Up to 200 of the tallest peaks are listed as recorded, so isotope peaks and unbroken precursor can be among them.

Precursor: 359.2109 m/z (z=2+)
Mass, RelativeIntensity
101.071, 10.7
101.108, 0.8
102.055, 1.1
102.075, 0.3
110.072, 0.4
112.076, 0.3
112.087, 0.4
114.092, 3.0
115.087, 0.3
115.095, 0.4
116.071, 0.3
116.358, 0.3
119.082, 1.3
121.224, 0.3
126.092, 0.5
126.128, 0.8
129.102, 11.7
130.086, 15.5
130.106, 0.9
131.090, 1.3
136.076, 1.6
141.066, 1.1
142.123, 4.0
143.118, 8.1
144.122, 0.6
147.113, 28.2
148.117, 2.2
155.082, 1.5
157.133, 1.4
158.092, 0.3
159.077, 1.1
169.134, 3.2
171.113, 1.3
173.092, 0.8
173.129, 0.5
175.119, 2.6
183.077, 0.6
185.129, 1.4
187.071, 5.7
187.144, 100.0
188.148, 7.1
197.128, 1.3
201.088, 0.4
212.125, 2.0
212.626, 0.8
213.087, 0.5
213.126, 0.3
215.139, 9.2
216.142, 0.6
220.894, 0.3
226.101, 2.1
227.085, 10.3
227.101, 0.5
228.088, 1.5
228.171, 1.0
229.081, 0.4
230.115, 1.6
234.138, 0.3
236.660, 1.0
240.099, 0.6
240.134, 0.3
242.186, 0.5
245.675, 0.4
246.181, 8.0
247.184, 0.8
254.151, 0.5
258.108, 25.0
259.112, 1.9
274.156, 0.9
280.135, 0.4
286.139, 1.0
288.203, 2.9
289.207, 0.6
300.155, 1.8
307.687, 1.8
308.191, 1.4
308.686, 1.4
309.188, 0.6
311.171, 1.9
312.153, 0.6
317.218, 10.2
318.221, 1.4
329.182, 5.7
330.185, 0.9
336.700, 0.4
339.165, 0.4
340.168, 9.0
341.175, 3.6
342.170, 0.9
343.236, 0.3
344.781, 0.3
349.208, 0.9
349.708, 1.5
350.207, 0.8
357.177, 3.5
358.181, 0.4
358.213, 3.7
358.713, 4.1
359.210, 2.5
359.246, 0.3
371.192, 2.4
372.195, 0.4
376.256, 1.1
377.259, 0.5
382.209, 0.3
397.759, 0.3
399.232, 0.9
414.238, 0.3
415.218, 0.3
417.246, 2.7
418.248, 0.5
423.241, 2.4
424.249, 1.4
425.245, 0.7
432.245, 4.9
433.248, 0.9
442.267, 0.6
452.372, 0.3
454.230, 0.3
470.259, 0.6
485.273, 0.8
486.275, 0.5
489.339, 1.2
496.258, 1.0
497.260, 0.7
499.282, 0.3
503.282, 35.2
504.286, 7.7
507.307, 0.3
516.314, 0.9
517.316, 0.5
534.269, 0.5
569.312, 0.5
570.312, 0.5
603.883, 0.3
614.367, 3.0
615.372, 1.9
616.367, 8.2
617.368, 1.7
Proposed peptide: TLADAVK - very high
Modified residues: none; Molecular formula: C31H56N8O11; Calculated mass: 716.4069 Da; Error: +0.5 ppm; Share of listed intensity explained: 72%; Bonds covered: 6 of 6; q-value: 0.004; Precursor neutral mass: 716.407 Da; Peptide ends: one end was not made by the enzyme; Stretches of unproven order: none
Fragment assignments: 101.108 = imm. K; 129.102 = y1-18; 130.086 = y1-17; 130.106 = y1-18 isotope; 131.090 = y1-17 isotope; 143.118 = internal-AV-28; 144.122 = internal-AV-28 isotope; 147.113 = y1; 148.117 = y1 isotope; 157.133 = internal-LA-28; 159.077 = internal-AD-28; 171.113 = internal-AV; 185.129 = internal-LA; 187.071 = internal-AD; 187.144 = a2; 188.148 = a2 isotope; 197.128 = b2-18; 215.139 = b2; 216.142 = b2 isotope; 228.171 = y2-18; 246.181 = y2; 247.184 = y2 isotope; 258.108 = internal-ADA; 259.112 = internal-ADA isotope; 286.139 = internal-DAV; 300.155 = internal-LAD; 308.686 = y6^2; 309.188 = y6^2 isotope; 317.218 = y3; 318.221 = y3 isotope; 357.177 = internal-ADAV; 358.181 = internal-ADAV isotope; 359.210 = precursor^2; 371.192 = internal-LADA; 372.195 = internal-LADA isotope; 414.238 = y4-18; 415.218 = y4-17; 432.245 = y4; 433.248 = y4 isotope; 454.230 = b5-18; 485.273 = y5-18; 486.275 = y5-18 isotope; 503.282 = y5; 504.286 = y5 isotope; 616.367 = y6; 617.368 = y6 isotope

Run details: The protease used was trypsin. Acquired on Q Exactive HF with HCD.